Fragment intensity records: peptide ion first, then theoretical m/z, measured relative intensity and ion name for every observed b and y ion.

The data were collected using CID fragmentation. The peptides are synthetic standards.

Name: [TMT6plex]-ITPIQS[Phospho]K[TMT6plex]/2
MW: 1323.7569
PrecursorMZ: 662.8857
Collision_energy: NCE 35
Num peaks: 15
343.254 40 b1
376.276 100 y1
392.712 1 y4^2+
441.238 3 y5^2+
444.302 77 b2
491.762 7 y6^2+
541.355 5 b3
543.274 7 y2
654.439 74 b4
671.333 4 y3
782.497 22 b5
784.417 28 y4
881.469 50 y5
949.496 8 b6
982.517 19 y6

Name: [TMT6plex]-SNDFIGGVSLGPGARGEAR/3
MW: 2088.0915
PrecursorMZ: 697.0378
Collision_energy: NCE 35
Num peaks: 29
246.156 17 y2
317.202 1 b1
431.245 1 b2
432.220 4 y4
435.731 2 y9^2+
492.273 1 y10^2+
535.789 1 y11^2+
546.272 28 b3
585.323 2 y12^2+
588.321 1 y5
613.834 1 y13^2+
642.344 7 y14^2+
659.358 3 y6
772.421 23 y16^2+
806.425 7 b5
813.433 2 y8
829.447 6 b15^2+
829.934 2 y17^2+
857.957 5 b16^2+
863.446 3 b6
870.454 1 y9
886.956 4 y18^2+
920.468 8 b7
922.479 100 b17^2+
957.997 7 b18^2+
1019.536 3 b8
1106.568 2 b9
1219.652 1 b10
1276.673 2 b11

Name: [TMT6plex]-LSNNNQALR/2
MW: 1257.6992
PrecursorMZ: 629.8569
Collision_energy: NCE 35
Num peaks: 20
244.153 1 y4^2+
288.203 4 y2
301.174 2 y5^2+
343.254 54 b1
358.196 3 y6^2+
359.240 11 y3
415.217 2 y7^2+
430.286 22 b2
458.733 1 y8^2+
487.299 16 y4
544.329 24 b3
601.342 15 y5
658.372 22 b4
715.385 12 y6
772.415 22 b5
829.427 20 y7
900.474 44 b6
916.460 100 y8
971.511 53 b7
1084.595 74 b8

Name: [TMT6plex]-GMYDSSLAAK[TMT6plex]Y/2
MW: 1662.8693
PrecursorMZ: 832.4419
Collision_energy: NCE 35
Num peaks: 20
287.192 5 b1
418.232 11 b2
539.339 19 y2
581.295 9 b3
610.376 20 y3
623.829 2 y9^2+
681.413 20 y4
696.322 100 b4
741.905 97 b10^2+
783.354 8 b5
794.497 10 y5
870.386 12 b6
881.529 9 y6
968.561 86 y7
983.471 18 b7
1054.508 21 b8
1083.588 15 y8
1125.545 16 b9
1246.652 13 y9
1377.692 3 y10

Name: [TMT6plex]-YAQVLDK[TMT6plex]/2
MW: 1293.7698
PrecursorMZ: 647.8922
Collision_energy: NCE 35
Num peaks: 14
376.276 100 y1
393.234 14 b1
416.260 2 y5^2+
451.779 1 y6^2+
464.271 19 b2
491.303 22 y2
592.329 33 b3
604.387 40 y3
691.398 22 b4
703.455 16 y4
804.482 12 b5
831.514 8 y5
902.551 30 y6
919.509 77 b6

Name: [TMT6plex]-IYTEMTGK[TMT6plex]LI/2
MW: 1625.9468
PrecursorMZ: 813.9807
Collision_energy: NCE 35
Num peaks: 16
343.254 25 b1
506.318 16 b2
602.444 5 y3
607.365 10 b3
659.465 18 y4
691.891 100 b8^2+
736.408 32 b4
748.433 99 b9^2+
760.513 19 y5
867.448 14 b5
891.553 26 y6
968.496 12 b6
1020.596 14 y7
1025.517 3 b7
1121.644 25 y8
1284.707 43 y9

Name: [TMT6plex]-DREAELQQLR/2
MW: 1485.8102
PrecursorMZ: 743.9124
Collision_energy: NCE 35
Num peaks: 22
288.203 1 y2
345.197 13 b1
416.262 3 y3
472.256 1 b6^2+
501.298 7 b2
536.285 5 b7^2+
544.320 5 y4
571.817 100 y9^2+
600.315 29 b8^2+
630.341 8 b3
656.857 20 b9^2+
657.404 46 y5
701.378 7 b4
786.447 5 y6
830.421 20 b5
857.484 19 y7
943.505 4 b6
986.527 17 y8
1071.563 6 b7
1142.628 7 y9
1199.622 6 b8
1312.706 15 b9

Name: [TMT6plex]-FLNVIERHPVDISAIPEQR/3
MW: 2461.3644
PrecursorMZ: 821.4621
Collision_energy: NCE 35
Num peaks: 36
303.178 9 y2
377.239 7 b1
490.323 3 b2
529.273 8 y4
551.335 8 b7^2+
604.366 6 b3
612.833 1 y11^2+
619.864 6 b8^2+
642.357 2 y5
668.390 2 b9^2+
681.362 2 y12^2+
703.434 11 b4
713.394 3 y6
717.925 5 b10^2+
759.413 13 y13^2+
775.438 100 b11^2+
800.426 35 y7
831.980 4 b12^2+
875.496 5 b13^2+
880.476 3 y15^2+
911.015 19 b14^2+
913.510 47 y8
930.010 3 y16^2+
945.561 8 b6
967.557 21 b15^2+
987.032 7 y17^2+
1016.083 1 b16^2+
1028.537 4 y9
1043.574 9 y18^2+
1080.604 18 b17^2+
1101.662 4 b7
1127.605 2 y10
1144.634 6 b18^2+
1224.658 8 y11
1238.721 3 b8
1361.717 4 y12

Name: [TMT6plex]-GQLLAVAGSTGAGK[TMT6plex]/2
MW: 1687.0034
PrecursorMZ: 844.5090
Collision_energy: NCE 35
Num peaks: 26
287.192 5 b1
376.276 7 y1
415.250 21 b2
433.297 19 y2
504.334 7 y3
528.334 38 b3
561.356 24 y4
641.418 60 b4
662.403 19 y5
712.456 81 b5
749.435 20 y6
806.457 71 y7
811.524 89 b6
877.494 100 y8
882.561 51 b7
939.582 14 b8
976.562 47 y9
1026.615 13 b9
1047.600 61 y10
1127.662 6 b10
1160.684 30 y11
1184.684 4 b11
1255.721 13 b12
1273.768 12 y12
1312.742 6 b13
1401.826 3 y13